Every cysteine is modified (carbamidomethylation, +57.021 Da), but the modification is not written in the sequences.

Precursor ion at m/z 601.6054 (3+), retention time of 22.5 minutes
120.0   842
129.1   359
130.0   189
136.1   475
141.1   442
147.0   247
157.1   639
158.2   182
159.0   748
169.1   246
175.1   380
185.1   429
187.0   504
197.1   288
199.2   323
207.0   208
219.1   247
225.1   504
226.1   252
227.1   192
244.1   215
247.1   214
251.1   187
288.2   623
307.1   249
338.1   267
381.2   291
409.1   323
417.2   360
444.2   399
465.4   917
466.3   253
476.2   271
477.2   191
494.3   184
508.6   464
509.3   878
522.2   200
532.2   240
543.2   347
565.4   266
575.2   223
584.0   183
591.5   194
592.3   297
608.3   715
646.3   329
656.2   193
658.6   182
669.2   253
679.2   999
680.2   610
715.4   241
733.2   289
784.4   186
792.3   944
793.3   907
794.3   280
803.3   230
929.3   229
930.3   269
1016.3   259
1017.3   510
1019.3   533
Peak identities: y1 147.0, y2 307.1, y3 444.2, y4 543.2, y5 656.2, y6 803.3, y8 1019.3, y10^2 608.3, b2 187.0, b3 244.1, b8 784.4, y1-18 129.1, b2-18 169.1, b11-18^2 565.4, a2 159.0, immonium F 120.0
Proposed peptide: GEGDNDPVSEFIVHCK
How sure: near certain
Mods: only the fixed ones
Formula: C76H115N21O28S
Calculated monoisotopic mass: 1801.7941 Da
Error: +0.1 ppm
Cleavages seen: 10 of 15
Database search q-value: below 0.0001
From protein: Negative elongation factor D (TH1, Q24134)
Protein positions: 557-572
Organism: Drosophila melanogaster
Measured neutral mass: 1801.794 Da
Stretches of unproven order: G1-E2, D4-D6, P7-V8, S9-E10

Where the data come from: Species in the dataset: Drosophila melanogaster and Homo sapiens. The sample: strain: S2. Cleaved with trypsin. Instrument used: Orbitrap Fusion. The fragment scans are low resolution (about ±0.5 m/z).